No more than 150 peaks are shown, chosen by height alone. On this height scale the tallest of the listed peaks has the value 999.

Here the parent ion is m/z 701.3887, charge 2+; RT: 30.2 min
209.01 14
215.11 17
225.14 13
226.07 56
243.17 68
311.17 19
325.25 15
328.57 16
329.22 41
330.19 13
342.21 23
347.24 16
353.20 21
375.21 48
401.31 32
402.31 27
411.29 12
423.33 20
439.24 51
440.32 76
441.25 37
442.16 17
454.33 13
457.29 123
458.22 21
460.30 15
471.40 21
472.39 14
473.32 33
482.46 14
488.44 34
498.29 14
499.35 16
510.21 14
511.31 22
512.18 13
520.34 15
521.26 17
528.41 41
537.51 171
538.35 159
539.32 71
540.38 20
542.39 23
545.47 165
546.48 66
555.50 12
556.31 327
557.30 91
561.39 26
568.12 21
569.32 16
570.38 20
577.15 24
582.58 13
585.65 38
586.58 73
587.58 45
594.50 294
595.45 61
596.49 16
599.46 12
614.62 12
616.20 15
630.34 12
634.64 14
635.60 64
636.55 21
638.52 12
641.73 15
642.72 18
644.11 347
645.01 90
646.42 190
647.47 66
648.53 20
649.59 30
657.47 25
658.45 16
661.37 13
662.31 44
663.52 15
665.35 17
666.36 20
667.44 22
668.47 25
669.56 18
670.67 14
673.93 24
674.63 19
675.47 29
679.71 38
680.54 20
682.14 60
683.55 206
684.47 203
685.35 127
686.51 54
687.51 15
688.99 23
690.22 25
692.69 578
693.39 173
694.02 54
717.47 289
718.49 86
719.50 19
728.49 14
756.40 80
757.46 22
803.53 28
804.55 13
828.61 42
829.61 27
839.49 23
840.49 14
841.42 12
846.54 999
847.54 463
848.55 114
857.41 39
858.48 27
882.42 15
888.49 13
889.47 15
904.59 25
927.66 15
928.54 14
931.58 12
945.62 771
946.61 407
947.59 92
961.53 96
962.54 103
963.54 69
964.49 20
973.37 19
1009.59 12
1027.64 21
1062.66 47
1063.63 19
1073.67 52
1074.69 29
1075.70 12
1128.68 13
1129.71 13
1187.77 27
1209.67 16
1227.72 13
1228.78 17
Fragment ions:
- y3, 375.21
- y4, 488.44
- y5, 545.47
- y6, 646.42
- y7, 717.47
- y8, 846.54
- y9, 945.62
- y9^2, 473.32
- y10, 1073.67
- y10^2, 537.51
- y11, 1187.77
- y11^2, 594.50
- y12^2, 644.11
- b3, 329.22
- b4, 457.29
- b5, 556.31
- b7, 756.40
- b8, 857.41
- b10, 1027.64
- y4-NH3, 471.40
- b4-H2O, 439.24
- b4-NH3, 440.32
- b6-H2O, 667.44
- b8-H2O, 839.49
- precursor-H2O^2, 692.69
- b4+i, 458.22
- y5+i, 546.48
- b5+i, 557.30
- y6+i, 647.47
- y7+i, 718.49
- b7+i, 757.46
- y8+i, 847.54
- b8+i, 858.48
- y9+i, 946.61
- y10+i, 1074.69
Possible identities:
  DVNKVEATGLTVR (prob. 99%)
Molecular formula: C59H104N18O21; Precursor error: +0.4 ppm; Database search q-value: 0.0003; Measured neutral mass: 1400.763 Da; Residues the ladder does not order: T11-R13

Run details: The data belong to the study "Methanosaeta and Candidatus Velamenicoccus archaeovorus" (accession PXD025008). Sample details: run type: fraction series; organism: Methanosaeta and Candidatus Velamenicoccus archaeovorus (enrichment culture); material: cells; medium: methanogenic medium with limonene as carbon source; fraction: gel slice 10. Protease: trypsin. The instrument was LTQ Orbitrap Velos, and the fragmentation method was CID. Fragment m/z values are accurate only to about 0.5.